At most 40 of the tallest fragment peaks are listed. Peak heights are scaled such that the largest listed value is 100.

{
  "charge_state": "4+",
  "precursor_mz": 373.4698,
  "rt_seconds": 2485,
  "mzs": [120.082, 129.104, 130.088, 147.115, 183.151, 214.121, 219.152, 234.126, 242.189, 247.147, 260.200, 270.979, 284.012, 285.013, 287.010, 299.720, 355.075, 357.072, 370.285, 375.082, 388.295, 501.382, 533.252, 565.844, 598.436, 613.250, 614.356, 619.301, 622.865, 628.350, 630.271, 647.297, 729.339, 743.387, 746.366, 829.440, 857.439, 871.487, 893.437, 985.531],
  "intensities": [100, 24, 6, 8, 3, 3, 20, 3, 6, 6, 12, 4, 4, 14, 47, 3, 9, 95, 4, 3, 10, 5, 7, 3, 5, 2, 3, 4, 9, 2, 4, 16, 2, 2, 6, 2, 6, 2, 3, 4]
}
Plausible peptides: {"FVNFRDNPLKLK": "99%"}
Modifications: none | Formula: C70H111N19O17 | Theoretical neutral mass: 1489.8405 Da | Precursor mass error: +6.4 ppm | Bonds covered: 7 of 11 | From protein: Leucine-rich repeat-containing protein 39 (LRRC39, Q96DD0) | Protein positions: 272-283 | Organism: Homo sapiens
Fragment assignments: 120.082 [F immonium], 129.104 [y1-18], 130.088 [y1-17], 147.115 [y1], 214.121 [int. VN], 219.152 [a2], 242.189 [y2-18], 247.147 [b2], 260.200 [y2], 299.720 [y5^2], 370.285 [y3-18], 388.295 [y3], 501.382 [y4], 533.252 [int. NFRD], 565.844 [y9^2], 598.436 [y5], 614.356 [y10-17^2], 622.865 [y10^2], 893.437 [b7]

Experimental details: Sample origin: Homo sapiens. Protease: trypsin. The fragmentation method was HCD.